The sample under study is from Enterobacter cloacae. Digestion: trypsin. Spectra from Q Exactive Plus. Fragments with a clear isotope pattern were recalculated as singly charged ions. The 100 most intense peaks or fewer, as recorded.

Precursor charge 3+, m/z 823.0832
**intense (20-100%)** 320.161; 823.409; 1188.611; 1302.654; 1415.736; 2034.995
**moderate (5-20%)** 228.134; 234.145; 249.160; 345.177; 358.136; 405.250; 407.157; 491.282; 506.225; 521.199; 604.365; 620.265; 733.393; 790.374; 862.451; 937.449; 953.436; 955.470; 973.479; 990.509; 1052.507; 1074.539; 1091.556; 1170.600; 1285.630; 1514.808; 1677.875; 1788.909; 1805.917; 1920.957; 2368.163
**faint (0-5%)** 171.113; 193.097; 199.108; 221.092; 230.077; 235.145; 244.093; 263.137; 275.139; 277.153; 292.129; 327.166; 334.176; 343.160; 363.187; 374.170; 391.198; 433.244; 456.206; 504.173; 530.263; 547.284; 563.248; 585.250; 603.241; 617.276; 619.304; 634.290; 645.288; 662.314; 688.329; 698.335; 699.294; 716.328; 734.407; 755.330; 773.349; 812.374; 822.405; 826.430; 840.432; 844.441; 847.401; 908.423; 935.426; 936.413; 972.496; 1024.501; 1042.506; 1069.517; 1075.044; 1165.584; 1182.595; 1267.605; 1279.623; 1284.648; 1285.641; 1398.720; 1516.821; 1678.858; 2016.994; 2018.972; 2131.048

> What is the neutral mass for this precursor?
In daltons, 2466.228, from (m/z − 1.00728) × 3.

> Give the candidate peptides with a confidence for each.
#1 VGYINDQYVLNPTQEELKESK, 0.99

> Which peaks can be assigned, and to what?
internal-PT-CO	171.113
internal-GY-CO	193.097
internal-PT	199.108
internal-GY	221.092
internal-IN	228.134
internal-ND	230.077
y2	234.145
internal-YV-CO	235.145
internal-DQ	244.093
internal-YI-CO	249.160
internal-YV	263.137
internal-YI	277.153
internal-QY	292.129
b3	320.161
internal-PTQ	327.166
internal-GYI	334.176
internal-IND	343.160
y3-H2O	345.177
internal-NDQ	358.136
y3	363.187
internal-YIN	391.198
a4	405.250
internal-DQY	407.157
b4	433.244
internal-PTQE	456.206
y4	491.282
internal-YIND	506.225
internal-NDQY	521.199
b5-NH3	530.263
b5	547.284
internal-PTQEE	585.250
y5	604.365
b6-NH3	645.288
b6	662.314
internal-PTQEEL	698.335
b7-NH3	773.349
b7	790.374
y7-H2O	844.441
y7	862.451
b8-H2O	935.426
b8-NH3	936.413
b8	953.436
y8-H2O	972.496
y8-NH3	973.479
y8	990.509
b9	1052.507
y18 2+	1074.539
y18 2+ M+1	1075.044
y9	1091.556
b10	1165.584
y10-H2O	1170.600
y10	1188.611
b11	1279.623
y11-H2O	1284.648
y11-NH3	1285.630
y11	1302.654
y12-NH3	1398.720
y12	1415.736
y13	1514.808
y14	1677.875
y15-NH3	1788.909
y15	1805.917
y16	1920.957
y17-H2O	2016.994
y17	2034.995
y18-NH3	2131.048
y20	2368.163